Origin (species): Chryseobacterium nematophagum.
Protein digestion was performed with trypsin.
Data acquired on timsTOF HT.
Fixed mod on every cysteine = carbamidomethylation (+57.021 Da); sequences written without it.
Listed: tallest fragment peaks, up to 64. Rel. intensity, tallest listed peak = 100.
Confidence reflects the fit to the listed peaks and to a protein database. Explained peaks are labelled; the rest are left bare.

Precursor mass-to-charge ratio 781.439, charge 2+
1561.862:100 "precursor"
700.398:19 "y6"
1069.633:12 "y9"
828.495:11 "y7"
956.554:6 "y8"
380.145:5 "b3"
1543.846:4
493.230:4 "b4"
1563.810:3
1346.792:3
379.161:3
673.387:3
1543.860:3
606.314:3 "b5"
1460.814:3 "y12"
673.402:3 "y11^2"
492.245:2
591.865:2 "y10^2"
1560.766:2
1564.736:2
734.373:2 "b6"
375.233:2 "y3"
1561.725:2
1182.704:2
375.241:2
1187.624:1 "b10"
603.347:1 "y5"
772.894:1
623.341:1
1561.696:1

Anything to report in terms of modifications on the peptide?
Yes, modified as follows: deamidation on N2.

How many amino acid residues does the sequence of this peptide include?
Number of residues: 13.

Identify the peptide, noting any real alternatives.
TN[+0.9840]YILQKPLDLSR, probability 98%

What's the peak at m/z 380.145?
At m/z 380.145 the ion is b3, which denotes the first 3 residues (TNY), charge 1+.

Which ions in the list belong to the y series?
y3, y5, y6, y7, y8, y9, y10, y11 and y12.

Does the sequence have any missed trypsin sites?
The peptide contains none.